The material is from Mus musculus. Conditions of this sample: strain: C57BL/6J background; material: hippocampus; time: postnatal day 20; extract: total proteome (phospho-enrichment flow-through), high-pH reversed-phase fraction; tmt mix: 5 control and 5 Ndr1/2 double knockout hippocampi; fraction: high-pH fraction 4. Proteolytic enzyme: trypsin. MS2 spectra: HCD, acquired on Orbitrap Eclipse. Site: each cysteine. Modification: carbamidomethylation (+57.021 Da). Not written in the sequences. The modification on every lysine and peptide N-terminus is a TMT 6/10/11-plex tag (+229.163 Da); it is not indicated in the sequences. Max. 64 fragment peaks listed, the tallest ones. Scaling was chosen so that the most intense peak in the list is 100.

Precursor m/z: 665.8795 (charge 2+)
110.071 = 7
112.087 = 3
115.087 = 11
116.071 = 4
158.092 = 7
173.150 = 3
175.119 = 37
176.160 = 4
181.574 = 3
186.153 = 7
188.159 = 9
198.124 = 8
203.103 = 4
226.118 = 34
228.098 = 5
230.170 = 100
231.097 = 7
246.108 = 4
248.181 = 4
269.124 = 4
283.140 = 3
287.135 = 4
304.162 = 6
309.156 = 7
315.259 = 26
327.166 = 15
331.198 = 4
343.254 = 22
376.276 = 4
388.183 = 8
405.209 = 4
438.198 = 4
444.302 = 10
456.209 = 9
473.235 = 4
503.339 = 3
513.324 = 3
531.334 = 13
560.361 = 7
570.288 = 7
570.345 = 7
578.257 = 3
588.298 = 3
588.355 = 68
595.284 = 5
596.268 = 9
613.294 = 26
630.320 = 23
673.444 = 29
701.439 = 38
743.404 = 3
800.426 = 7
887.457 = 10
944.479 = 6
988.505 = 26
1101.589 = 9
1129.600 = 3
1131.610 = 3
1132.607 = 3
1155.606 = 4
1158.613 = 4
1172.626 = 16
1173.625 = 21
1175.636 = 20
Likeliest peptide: ITSGIPQTER (99%)
Molecular formula: C54[13C]4H100N15[15N]O19
Calculated monoisotopic mass: 1329.7455 Da
Intensity explained: 76%
Backbone bonds with an ion: 8 of 9
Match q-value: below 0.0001
Protein match: SAP domain-containing ribonucleoprotein (Sarnp, Q9D1J3)
Position in protein: 93-102
Protein's organism: Mus musculus
Peak annotations:
m/z 112.087: imm(R-NH3)
m/z 158.092: y1-NH3
m/z 175.119: y1
m/z 198.124: int PQ-CO
m/z 203.103: int TE-CO
m/z 226.118: int PQ
m/z 228.098: int TSG-H2O
m/z 230.170: whole tag
m/z 231.097: int TE
m/z 246.108: int TSG
m/z 287.135: y2-NH3
m/z 304.162: y2
m/z 309.156: int PQT-H2O
m/z 315.259: a1
m/z 327.166: int PQT
m/z 343.254: b1
m/z 388.183: y3-NH3
m/z 405.209: y3
m/z 444.302: b2
m/z 456.209: int PQTE
m/z 503.339: a3
m/z 513.324: b3-H2O
m/z 531.334: b3
m/z 560.361: a4
m/z 570.345: b4-H2O
m/z 588.355: b4
m/z 613.294: y5-NH3
m/z 630.320: y5
m/z 673.444: a5
m/z 701.439: b5
m/z 743.404: y6
m/z 800.426: y7
m/z 887.457: y8
m/z 988.505: y9